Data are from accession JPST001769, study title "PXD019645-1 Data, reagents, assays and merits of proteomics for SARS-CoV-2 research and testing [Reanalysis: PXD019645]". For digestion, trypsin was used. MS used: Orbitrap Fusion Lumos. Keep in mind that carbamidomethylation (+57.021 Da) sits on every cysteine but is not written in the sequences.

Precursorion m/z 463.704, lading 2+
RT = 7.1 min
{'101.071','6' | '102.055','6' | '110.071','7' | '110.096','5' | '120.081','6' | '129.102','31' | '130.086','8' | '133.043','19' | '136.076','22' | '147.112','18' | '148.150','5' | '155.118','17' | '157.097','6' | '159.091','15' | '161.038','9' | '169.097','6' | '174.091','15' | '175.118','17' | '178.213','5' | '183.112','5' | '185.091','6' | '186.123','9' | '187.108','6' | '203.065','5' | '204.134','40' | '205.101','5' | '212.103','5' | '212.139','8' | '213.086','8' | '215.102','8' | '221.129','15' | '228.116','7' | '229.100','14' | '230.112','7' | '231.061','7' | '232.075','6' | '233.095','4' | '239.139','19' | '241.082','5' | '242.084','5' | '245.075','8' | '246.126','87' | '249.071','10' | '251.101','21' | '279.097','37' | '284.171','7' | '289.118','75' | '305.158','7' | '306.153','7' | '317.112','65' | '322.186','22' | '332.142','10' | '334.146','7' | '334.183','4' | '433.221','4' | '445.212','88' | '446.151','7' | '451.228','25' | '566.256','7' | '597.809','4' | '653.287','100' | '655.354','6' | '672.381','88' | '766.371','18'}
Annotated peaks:
175.118,y1 +R
322.186,y2 +F
451.228,y3 +E
566.256,y4 +D
653.287,y5 +S
766.371,y6 +L
305.158,y2-NH3
433.221,y3-H2O
133.043,a1
246.126,a2
102.055,imm E
120.081,imm F
Interpretation: CLSDEFR 99%
Modifications: only the fixed ones | Elemental formula: C38H59N11O14S | Intensity explained: 28% | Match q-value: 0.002 | Measured neutral mass: 925.393 Da | Stretches of unproven order: none